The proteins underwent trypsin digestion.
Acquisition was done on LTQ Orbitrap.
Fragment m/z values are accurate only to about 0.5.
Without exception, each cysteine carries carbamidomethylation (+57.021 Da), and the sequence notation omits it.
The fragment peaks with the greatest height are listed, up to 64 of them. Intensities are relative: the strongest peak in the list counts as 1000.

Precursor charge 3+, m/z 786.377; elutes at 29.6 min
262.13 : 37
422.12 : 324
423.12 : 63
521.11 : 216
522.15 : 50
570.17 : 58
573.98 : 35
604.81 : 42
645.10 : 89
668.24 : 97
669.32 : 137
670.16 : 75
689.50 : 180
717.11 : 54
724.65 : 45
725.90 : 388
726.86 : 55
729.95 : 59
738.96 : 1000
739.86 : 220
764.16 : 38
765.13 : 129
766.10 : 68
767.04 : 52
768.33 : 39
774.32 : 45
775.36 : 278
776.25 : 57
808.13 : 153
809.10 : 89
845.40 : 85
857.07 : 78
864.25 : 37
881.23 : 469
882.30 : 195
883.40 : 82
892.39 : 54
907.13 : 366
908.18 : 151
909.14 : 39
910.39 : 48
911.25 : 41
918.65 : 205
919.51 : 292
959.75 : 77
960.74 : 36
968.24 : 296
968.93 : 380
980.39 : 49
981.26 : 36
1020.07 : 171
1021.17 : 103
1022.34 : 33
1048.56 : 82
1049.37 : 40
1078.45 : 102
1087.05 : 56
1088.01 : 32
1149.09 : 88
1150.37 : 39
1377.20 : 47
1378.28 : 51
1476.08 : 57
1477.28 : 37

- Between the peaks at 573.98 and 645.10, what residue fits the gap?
  Gap of 71.12 observed, consistent with residue mass 71.04 for alanine (A).

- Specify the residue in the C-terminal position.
  Lysine (K)

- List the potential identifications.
  - LAEMEAYVLENNVVNFVCDK [0.99]

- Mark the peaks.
  262.13 [y2], 422.12 [y3], 521.11 [y4], 668.24 [y5], 881.23 [y7], 980.39 [y8], 604.81 [y10^2], 669.32 [y11^2], 725.90 [y12^2], 775.36 [y13^2], 857.07 [y14^2], 892.39 [y15^2], 1087.05 [y18^2], 573.98 [b5], 645.10 [b6], 808.13 [b7], 907.13 [b8], 689.50 [b12^2], 738.96 [b13^2], 845.40 [b15^2], 918.65 [b16^2], 968.93 [b17^2], 1048.56 [b18^2], 764.16 [y6-18], 765.13 [y6-17], 864.25 [y7-17], 1078.45 [y18-17^2 or y18-18^2], 423.12 [y3 isotope], 522.15 [y4 isotope], 766.10 [y6-17 isotope], 809.10 [b7 isotope], 882.30 [y7 isotope], 908.18 [b8 isotope], 981.26 [y8 isotope]